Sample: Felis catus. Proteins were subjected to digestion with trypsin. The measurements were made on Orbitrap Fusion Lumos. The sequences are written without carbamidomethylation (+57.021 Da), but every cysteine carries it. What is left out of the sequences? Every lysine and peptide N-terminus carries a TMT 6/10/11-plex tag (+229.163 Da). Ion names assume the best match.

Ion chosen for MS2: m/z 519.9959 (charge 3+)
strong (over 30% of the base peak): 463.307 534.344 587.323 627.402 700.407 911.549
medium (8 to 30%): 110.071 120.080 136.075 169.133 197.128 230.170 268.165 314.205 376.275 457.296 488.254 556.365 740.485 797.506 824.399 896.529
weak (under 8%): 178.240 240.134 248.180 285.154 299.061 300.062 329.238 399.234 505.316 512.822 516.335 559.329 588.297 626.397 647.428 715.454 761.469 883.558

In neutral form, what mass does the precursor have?
1556.966 Da, i.e. (m/z − 1.00728) × 3.

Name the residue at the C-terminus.
Lysine, K.

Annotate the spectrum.
y1+ +K	376.275
y2+ +S	463.307
y3+ +A	534.344
y4+ +I	647.428
y5+ +N	761.469
b1+ +V	329.238
b2+ +Q	457.296
b3+ +V	556.365
b4+ +A	627.402
b5+ +L	740.485
b6+ +G	797.506
b7+ +N	911.549
y3-H2O+	516.335
a7+	883.558
internal LGN	285.154
whole tag	230.170

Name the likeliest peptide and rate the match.
VQVALGNIASK (confidence 0.99)

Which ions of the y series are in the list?
y1, y2, y3, y4 and y5.

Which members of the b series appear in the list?
b1, b2, b3, b4, b5, b6 and b7.

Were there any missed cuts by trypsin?
The peptide contains none.

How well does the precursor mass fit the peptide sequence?
Calculation gives m/z 519.9958, hence an error of +0.2 ppm.